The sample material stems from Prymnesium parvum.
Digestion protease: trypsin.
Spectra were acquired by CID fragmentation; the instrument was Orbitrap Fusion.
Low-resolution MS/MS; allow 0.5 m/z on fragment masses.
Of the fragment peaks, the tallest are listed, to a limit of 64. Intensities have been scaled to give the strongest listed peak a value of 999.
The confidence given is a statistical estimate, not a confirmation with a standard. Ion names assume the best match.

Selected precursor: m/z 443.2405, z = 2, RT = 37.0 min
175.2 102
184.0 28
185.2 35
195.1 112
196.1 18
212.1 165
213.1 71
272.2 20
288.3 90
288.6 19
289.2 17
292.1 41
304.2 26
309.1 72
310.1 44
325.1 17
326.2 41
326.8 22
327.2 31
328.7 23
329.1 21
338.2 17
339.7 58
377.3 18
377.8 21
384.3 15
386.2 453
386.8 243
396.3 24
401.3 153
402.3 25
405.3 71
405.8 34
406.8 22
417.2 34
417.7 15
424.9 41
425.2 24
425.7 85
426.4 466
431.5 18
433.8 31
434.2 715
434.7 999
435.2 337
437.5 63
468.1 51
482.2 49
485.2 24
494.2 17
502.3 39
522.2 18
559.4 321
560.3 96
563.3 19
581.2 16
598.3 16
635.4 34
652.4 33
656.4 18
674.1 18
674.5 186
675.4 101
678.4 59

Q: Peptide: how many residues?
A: Residues: 8.

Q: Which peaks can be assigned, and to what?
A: 434.7 p-H2O^2; 386.2 y7^2; 559.4 y5; 674.5 y6; 212.1 b2; 401.3 y3; 195.1 b2-NH3; 175.2 y1; 675.4 y6+i; 560.3 y5+i; 288.3 y2; 309.1 b3-H2O; 468.1 b5-NH3; 502.3 y4; 327.2 b3; 402.3 y3+i; 485.2 b5

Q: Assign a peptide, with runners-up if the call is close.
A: NPDGTLLR - 99%

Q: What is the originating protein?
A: GUN4-like domain-containing protein (AB1Y20_009317, A0AB34K149), residues 147 to 154.

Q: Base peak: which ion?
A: m/z: 434.7 | Ion: p-H2O^2 | Description: the whole peptide after loss of water

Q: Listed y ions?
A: y1, y2, y3, y4, y5, y6 and y7.

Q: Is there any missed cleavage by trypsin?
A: Count: 0.